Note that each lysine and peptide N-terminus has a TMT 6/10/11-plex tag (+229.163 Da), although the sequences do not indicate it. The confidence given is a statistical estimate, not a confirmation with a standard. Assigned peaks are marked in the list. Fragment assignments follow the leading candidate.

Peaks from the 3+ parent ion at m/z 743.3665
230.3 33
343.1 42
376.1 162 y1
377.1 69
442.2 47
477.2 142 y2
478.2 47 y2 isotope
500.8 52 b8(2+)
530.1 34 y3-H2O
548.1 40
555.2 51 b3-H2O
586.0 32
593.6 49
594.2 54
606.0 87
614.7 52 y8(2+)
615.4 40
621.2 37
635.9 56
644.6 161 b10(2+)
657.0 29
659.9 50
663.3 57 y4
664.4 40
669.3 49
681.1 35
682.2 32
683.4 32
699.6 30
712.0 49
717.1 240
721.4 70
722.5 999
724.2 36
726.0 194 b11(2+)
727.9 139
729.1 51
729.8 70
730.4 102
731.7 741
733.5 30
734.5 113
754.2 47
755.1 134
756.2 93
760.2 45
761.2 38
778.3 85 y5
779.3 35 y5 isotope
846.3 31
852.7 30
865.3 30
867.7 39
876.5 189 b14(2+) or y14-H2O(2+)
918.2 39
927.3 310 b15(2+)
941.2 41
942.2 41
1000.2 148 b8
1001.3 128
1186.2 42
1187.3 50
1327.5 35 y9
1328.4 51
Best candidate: NDNGVDGVWTYDDATK (prob. 0.99)
Mods: only the fixed ones; Elemental formula: C91[13C]8H148N22[15N]2O34; Precursor mass error: -1.0 ppm; Backbone bonds with an ion: 7 of 15; Peptide ends: one end was not made by the enzyme; Order not fixed by the main ion series: N1-G7, W9-T10, D13-A14

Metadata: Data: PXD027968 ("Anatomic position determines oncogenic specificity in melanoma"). The biological material was derived from Homo sapiens. The digest was prepared with trypsin. Instrument: Orbitrap Fusion Lumos; fragmentation: CID. Fragment masses are of low resolution, good to about 0.5 m/z.